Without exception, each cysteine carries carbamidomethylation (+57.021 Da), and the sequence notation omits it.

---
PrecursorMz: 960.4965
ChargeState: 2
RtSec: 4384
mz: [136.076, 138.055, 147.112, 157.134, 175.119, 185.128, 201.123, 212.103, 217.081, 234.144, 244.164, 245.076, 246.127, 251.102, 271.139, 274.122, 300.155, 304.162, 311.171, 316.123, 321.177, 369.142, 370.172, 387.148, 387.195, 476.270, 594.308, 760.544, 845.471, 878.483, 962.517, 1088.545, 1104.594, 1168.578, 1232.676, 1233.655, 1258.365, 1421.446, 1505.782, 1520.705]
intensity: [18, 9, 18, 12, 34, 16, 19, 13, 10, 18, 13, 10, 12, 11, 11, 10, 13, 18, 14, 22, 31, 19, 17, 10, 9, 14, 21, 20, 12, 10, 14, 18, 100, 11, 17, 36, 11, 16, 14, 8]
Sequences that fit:
#1 GSNGVCIKPNVSLSSVSSK [probable]
Modifications: only the fixed ones
Monoisotopic mass: 1918.9782 Da
Precursor error: +0.1 ppm
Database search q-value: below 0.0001
Organism: Schistosoma mansoni
Observed mass: 1918.978 Da
Stretches of unproven order: G1-G4, C6-I7, P9-L13, S14-V16
Assigned peaks: y1 147.112, y2 234.144, int NGV 271.139, int PNV 311.171, b4 316.123, y3 321.177, y6 594.308, y11 1104.594, y12 1232.676, y14 1505.782

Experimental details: Sample from Schistosoma mansoni. Sample conditions: material: male posterior third (back end); time: adult, 45 days after mouse infection; sex: male. The proteins underwent trypsin digestion.